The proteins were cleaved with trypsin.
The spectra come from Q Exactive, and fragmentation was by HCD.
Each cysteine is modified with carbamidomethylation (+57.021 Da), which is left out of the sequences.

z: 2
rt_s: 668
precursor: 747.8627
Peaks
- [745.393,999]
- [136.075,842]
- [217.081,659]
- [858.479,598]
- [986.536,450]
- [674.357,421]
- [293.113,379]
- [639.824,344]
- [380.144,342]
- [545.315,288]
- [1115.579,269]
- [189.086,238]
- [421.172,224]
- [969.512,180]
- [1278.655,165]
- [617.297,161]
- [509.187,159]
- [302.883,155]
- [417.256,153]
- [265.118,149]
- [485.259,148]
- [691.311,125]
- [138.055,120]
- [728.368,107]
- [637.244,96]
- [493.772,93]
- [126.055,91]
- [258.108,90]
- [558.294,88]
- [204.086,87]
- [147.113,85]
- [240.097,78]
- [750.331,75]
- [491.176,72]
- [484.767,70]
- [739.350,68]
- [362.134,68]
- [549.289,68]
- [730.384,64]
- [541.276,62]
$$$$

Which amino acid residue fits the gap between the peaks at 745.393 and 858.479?
The two peaks differ by 113.086; this matches leucine or isoleucine (L/I), residue mass 113.084.

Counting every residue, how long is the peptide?
A total of 12 residues.

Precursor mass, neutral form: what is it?
Evaluating 2 × (m/z − 1.00728) gives 1493.711 Da.

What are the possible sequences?
SQ[Deamidated]YEQLAEQNRK
How sure: confident, 98%

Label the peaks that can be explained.
147.113 y1, 417.256 y3, 545.315 y4, 674.357 y5, 745.393 y6, 858.479 y7, 986.536 y8, 493.772 y8++, 1115.579 y9, 558.294 y9++, 639.824 y10++, 217.081 b2, 380.144 b3, 509.187 b4, 637.244 b5, 750.331 b6, 728.368 y6-NH3, 969.512 y8-NH3, 484.767 y8-H2O++, 485.259 y8-NH3++, 549.289 y9-H2O++, 362.134 b3-H2O, 491.176 b4-H2O, 189.086 a2, 739.350 precursor-NH3++, 240.097 EQ-H2O internal, 258.108 EQ internal, 265.118 Q[Deamidated]Y-CO internal, 293.113 Q[Deamidated]Y internal, 421.172 YEQ internal, 136.075 imm(Y)

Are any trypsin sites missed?
Yes; the enzyme missed 1, after R11.

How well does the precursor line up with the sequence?
Calculated m/z: 747.8628; error: -0.1 ppm.

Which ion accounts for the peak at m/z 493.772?
Assignment for m/z 493.772: y8++, i.e. the last 8 residues (QLAEQNRK), charge 2+.